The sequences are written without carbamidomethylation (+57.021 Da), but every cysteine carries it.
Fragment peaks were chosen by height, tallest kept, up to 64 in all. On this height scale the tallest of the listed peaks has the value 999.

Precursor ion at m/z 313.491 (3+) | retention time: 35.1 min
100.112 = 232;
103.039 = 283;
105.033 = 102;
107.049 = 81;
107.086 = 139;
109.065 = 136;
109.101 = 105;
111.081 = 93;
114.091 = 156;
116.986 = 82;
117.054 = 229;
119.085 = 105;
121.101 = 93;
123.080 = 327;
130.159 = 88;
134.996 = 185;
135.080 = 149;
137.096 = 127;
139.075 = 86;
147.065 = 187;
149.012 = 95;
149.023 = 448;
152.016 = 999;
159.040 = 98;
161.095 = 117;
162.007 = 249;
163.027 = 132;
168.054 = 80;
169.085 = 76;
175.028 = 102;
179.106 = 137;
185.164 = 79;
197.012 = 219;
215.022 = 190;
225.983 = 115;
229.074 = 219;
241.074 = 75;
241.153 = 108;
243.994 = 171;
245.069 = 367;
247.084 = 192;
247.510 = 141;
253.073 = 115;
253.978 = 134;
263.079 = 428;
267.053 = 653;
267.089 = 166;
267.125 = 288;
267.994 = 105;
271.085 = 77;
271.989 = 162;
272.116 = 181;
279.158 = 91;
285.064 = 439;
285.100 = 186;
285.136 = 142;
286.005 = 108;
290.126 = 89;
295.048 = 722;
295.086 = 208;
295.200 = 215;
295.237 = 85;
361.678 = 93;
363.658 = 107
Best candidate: unassigned
Neutral mass: 937.451 Da

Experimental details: Species listed for the study: Mycobacterium tuberculosis and Homo sapiens. The sample: material: blood plasma; extract: FASP tryptic digest. Proteins were subjected to digestion with trypsin. Acquisition: HCD on Q Exactive.